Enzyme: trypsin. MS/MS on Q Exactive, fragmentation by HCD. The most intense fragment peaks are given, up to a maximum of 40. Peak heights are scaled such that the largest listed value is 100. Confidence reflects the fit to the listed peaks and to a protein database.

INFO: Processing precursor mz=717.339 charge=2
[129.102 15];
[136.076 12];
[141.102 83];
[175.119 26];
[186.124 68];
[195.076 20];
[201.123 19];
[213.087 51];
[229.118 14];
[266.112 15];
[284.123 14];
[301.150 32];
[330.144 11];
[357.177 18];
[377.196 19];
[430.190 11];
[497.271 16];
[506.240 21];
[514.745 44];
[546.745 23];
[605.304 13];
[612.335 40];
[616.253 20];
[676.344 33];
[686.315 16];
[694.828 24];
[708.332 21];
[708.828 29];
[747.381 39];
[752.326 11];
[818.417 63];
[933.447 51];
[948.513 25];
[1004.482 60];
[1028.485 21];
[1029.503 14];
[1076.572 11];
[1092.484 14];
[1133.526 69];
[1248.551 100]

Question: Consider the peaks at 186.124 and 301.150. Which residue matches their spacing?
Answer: That is a gap of 115.026, so it matches aspartate (D) (residue mass 115.027).

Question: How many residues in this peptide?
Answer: A total of 13 residues.

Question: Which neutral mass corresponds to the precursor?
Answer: It comes to 1432.663 Da, via (m/z − 1.00728) × 2.

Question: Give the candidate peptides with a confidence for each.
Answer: (+57.02)-KDEADAAAVEAMR (confidence 0.85); K(+57.02)DEADAAAVEAMR (confidence 0.05)
Positional isomers that this scan does not fully resolve.

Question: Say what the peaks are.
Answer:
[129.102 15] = unknown;
[136.076 12] = unknown;
[141.102 83] = unknown;
[175.119 26] = y1;
[186.124 68] = b1;
[195.076 20] = unknown;
[201.123 19] = int VE-CO;
[213.087 51] = unknown;
[229.118 14] = int VE;
[266.112 15] = unknown;
[284.123 14] = b2-NH3;
[301.150 32] = b2;
[330.144 11] = unknown;
[357.177 18] = unknown;
[377.196 19] = y3;
[430.190 11] = b3;
[497.271 16] = unknown;
[506.240 21] = y4;
[514.745 44] = unknown;
[546.745 23] = unknown;
[605.304 13] = y5;
[612.335 40] = unknown;
[616.253 20] = b5;
[676.344 33] = y6;
[686.315 16] = unknown;
[694.828 24] = unknown;
[708.332 21] = parent-H2O++;
[708.828 29] = parent-NH3++;
[747.381 39] = y7;
[752.326 11] = unknown;
[818.417 63] = y8;
[933.447 51] = y9;
[948.513 25] = unknown;
[1004.482 60] = y10;
[1028.485 21] = unknown;
[1029.503 14] = unknown;
[1076.572 11] = unknown;
[1092.484 14] = unknown;
[1133.526 69] = y11;
[1248.551 100] = y12

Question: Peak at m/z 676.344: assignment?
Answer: The peak at m/z 676.344 is assigned to y6, which represents the last 6 residues (AVEAMR), charge 1+.